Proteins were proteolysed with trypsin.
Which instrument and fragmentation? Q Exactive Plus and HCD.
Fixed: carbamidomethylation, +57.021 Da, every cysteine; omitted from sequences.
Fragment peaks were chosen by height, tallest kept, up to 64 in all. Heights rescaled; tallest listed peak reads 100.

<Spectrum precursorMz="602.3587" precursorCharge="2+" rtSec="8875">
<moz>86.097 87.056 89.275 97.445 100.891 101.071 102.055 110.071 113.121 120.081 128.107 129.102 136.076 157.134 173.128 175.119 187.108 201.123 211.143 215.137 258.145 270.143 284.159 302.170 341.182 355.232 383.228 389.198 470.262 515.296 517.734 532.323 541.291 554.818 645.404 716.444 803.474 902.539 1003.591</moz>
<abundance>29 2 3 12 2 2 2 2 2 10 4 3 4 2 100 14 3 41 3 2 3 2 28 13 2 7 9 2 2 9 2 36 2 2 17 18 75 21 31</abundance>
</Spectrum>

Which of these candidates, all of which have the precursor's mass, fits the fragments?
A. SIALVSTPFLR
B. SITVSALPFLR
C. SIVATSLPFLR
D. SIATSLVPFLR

B
Number of matched b and y ions: 4 for A, 9 for B, 5 for C and 4 for D.

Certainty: 0.99
Explained peaks: y1 175.119, y4 532.323, y5 645.404, y6 716.444, y7 803.474, y8 902.539, y9 1003.591, b2 201.123, b3 302.170, y4-NH3 515.296, b3-H2O 284.159, b4-H2O 383.228, b5-H2O 470.262, b6-H2O 541.291, a2 173.128, internal VS 187.108, internal LP 211.143, internal IT 215.137, internal VSA 258.145, imm(L/I) 86.097, imm(F) 120.081